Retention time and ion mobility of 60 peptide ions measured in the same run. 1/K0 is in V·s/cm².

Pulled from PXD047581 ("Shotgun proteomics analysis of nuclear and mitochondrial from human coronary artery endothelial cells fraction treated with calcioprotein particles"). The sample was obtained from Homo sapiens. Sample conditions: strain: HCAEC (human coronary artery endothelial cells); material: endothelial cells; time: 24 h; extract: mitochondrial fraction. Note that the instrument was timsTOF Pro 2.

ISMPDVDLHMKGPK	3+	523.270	26.5	0.797
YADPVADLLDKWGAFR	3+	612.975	50.6	0.816
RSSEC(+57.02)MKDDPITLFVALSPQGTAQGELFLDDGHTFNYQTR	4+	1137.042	49.3	0.988
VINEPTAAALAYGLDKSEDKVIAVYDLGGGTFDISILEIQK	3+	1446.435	51.7	1.443
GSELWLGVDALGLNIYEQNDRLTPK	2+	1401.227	50.2	1.441
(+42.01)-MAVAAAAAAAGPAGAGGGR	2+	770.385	24.5	1.040
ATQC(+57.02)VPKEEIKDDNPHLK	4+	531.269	11.3	0.782
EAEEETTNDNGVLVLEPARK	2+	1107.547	23.1	1.196
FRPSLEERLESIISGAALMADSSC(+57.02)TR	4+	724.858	49.9	0.857
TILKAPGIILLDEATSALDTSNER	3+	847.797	50.5	1.016
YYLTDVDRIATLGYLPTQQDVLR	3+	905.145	47.9	1.011
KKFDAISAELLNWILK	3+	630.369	50.3	0.841
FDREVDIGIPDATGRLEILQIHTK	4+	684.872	41.3	0.936
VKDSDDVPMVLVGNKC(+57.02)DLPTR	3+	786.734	28.6	0.934
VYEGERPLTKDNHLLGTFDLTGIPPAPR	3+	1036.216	38.7	1.050
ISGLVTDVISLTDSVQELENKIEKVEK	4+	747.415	52.4	0.938
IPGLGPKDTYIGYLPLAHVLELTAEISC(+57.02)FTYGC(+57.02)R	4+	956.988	53.8	1.000
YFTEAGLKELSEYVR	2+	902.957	39.3	1.172
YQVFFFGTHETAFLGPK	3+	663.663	44.0	0.875
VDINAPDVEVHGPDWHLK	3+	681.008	32.6	0.919
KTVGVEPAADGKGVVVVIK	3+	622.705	24.7	0.913
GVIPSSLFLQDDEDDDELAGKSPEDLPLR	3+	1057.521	47.0	1.052
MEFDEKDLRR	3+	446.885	13.9	0.738
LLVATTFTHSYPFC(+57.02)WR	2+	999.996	43.9	1.209
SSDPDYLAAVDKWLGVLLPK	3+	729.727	53.5	0.876
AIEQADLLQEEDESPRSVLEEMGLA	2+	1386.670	50.6	1.386
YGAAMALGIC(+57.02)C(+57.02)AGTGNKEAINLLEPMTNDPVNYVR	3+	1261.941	47.8	1.137
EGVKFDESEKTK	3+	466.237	8.1	0.766
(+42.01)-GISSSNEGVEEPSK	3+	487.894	13.6	0.782
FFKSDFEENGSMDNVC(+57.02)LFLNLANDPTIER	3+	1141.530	50.2	1.077
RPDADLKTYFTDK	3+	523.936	19.3	0.810
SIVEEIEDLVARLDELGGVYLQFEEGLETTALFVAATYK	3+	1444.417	54.8	1.256
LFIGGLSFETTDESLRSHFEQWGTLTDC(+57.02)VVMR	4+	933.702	51.0	1.102
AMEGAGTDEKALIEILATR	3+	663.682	42.5	0.845
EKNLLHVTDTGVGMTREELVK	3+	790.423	26.1	1.044
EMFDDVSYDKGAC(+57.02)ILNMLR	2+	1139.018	46.8	1.231
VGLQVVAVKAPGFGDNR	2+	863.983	32.5	1.145
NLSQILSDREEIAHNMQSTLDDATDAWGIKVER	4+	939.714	47.6	1.074
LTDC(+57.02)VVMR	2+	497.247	16.1	0.820
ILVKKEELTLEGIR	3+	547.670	24.9	0.858
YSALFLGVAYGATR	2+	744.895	41.6	1.011
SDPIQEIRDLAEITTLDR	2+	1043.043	49.9	1.239
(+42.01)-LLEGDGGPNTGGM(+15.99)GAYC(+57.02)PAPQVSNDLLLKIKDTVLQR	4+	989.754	51.6	1.158
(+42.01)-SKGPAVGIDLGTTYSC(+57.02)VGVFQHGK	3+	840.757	38.9	1.016
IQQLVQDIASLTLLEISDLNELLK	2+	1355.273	54.7	1.429
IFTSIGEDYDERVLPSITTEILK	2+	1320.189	48.5	1.419
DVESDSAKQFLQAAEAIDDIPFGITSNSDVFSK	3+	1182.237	52.9	1.119
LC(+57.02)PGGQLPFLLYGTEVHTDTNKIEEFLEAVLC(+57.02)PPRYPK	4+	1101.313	53.6	1.220
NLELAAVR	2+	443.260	20.3	0.792
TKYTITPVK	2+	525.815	11.1	0.833
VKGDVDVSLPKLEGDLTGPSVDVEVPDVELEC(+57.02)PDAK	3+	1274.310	46.1	1.160
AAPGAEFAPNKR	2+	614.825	9.9	0.944
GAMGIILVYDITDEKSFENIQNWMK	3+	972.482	52.0	1.120
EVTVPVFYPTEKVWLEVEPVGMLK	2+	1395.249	51.5	1.422
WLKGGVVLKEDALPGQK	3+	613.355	25.6	0.895
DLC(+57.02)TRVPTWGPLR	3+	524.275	33.5	0.783
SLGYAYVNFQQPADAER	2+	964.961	32.7	1.129
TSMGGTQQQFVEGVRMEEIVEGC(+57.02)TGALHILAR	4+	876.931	46.5	1.068
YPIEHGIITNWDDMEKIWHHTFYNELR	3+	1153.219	46.5	1.162
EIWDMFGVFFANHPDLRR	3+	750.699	51.3	0.931